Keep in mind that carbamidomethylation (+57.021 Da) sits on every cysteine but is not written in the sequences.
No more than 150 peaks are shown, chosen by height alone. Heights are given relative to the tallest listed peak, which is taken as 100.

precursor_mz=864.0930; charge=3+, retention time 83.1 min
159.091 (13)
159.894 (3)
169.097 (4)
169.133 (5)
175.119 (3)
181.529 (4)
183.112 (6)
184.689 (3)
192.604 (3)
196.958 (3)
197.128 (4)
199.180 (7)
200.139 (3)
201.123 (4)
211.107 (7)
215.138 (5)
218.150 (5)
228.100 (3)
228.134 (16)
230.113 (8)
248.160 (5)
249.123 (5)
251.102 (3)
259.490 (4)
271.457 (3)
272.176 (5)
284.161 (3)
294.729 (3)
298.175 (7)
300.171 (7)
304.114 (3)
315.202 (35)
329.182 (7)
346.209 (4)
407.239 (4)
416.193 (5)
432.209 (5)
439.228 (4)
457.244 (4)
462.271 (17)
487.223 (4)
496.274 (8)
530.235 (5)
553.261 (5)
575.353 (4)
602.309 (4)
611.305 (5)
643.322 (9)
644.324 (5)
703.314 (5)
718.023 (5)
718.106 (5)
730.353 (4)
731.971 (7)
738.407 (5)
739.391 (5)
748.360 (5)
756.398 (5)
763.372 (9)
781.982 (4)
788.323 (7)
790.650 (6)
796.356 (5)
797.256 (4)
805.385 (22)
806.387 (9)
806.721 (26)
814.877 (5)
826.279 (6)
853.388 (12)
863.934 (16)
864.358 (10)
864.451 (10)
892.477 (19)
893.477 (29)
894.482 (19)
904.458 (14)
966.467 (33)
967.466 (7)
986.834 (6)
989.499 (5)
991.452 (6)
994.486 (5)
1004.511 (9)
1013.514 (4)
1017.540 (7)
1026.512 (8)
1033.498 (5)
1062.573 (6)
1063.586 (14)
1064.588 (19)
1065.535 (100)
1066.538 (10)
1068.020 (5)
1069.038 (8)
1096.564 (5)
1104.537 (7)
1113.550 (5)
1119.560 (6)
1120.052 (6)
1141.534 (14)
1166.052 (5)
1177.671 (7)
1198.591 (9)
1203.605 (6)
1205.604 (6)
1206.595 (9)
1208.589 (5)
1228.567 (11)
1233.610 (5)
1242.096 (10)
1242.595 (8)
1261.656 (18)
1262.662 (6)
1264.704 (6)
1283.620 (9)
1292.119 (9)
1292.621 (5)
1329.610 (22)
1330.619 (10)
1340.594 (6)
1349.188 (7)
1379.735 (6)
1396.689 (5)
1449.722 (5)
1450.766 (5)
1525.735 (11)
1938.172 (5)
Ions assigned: 200.139 y(2)-H2O; 201.123 y(2)-NH3; 218.150 y(2); 298.175 y(3)-NH3; 304.114 int TSD; 315.202 y(3); 407.239 int HGIV; 462.271 y(4); 575.353 y(5); 763.372 y(13)²⁺; 796.356 b(7); 853.388 b(8); 966.467 b(9); 967.466 b(9) M+1; 1026.512 y(8); 1065.535 b(10); 1066.538 b(10) M+1; 1141.534 y(9); 1228.567 y(10); 1261.656 b(12); 1262.662 b(12) M+1; 1329.610 y(11); 1330.619 y(11) M+1; 1449.722 b(14); 1525.735 y(13)
Peptide call: [Gln->pyro-Glu]-QFASLEHGIVPVTSDCQYLFPAK
ID confidence: high
Modified residues: cyclisation to pyroglutamate on the N-terminus | Formula: C119H176N28O35S | Error: -0.1 ppm | Explained intensity: 33% | Bonds covered: 12 of 22 | Order not fixed by the main ion series: Q1-H7, P11-V12, C16-Y18, A22-K23

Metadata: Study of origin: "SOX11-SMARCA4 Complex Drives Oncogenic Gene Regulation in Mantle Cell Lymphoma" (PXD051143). Species sampled: Homo sapiens. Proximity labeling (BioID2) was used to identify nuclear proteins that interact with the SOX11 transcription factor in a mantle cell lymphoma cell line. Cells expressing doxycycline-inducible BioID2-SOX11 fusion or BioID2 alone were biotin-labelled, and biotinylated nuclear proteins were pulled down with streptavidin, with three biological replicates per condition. Proteins were digested with trypsin. Mass spectrometer Orbitrap Fusion Lumos, fragmentation HCD.